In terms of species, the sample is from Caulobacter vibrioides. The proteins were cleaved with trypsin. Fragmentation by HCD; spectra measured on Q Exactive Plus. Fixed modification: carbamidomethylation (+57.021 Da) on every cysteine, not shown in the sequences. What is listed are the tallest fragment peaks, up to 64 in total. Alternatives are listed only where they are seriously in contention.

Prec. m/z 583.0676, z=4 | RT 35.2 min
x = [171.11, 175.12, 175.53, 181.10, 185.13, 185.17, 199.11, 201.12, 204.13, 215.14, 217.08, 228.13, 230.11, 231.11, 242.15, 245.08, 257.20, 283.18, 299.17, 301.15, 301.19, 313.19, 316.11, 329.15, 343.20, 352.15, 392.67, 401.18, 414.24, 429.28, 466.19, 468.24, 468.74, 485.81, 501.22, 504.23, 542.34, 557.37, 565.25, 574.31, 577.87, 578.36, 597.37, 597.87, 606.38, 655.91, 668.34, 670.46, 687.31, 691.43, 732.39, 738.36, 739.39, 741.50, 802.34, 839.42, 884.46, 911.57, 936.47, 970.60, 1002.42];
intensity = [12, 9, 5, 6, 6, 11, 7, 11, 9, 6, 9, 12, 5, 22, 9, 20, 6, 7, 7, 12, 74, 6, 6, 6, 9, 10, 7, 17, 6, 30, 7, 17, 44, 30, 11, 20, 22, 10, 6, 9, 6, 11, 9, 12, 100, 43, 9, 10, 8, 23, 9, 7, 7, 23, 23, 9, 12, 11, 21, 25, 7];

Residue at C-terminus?
K = lysine.

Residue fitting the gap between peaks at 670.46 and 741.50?
A gap of 71.04 fits alanine (A), residue mass 71.04.

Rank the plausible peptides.
QFKDGQDEAVGAITQALKKPGK
Certainty: 99%

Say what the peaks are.
- int. AV, 171.11
- int. AI, 185.13
- y2, 204.13
- int. IT, 215.14
- int. DE-CO, 217.08
- int. AVG, 228.13
- int. TQ, 230.11
- int. GAI, 242.15
- int. DE, 245.08
- int. KK, 257.20
- y3-H2O, 283.18
- int. AVGA, 299.17
- y3, 301.19
- int. QAL, 313.19
- int. DEA, 316.11
- int. ITQ, 343.20
- b7-H2O++, 401.18
- int. AITQ, 414.24
- y4, 429.28
- b8-NH3++, 466.19
- y9++, 485.81
- b9-H2O++, 501.22
- y5, 557.37
- y11++, 577.87
- y12-H2O++, 597.37
- y12-NH3++, 597.87
- y12++, 606.38
- y13++, 655.91
- y6, 670.46
- b6-NH3, 687.31
- y14++, 691.43
- y7, 741.50
- b7-NH3, 802.34
- y9, 970.60
- b9-NH3, 1002.42

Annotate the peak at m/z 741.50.
m/z 741.50 is identified as y7, representing the last 7 residues (ALKKPGK), charge 1+.

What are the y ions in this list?
y2, y3, y4, y5, y6, y7, y9, y11, y12, y13 and y14.

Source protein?
GumN superfamily protein (CCNA_00732, A0A0H3C4G8), residues 298 to 319.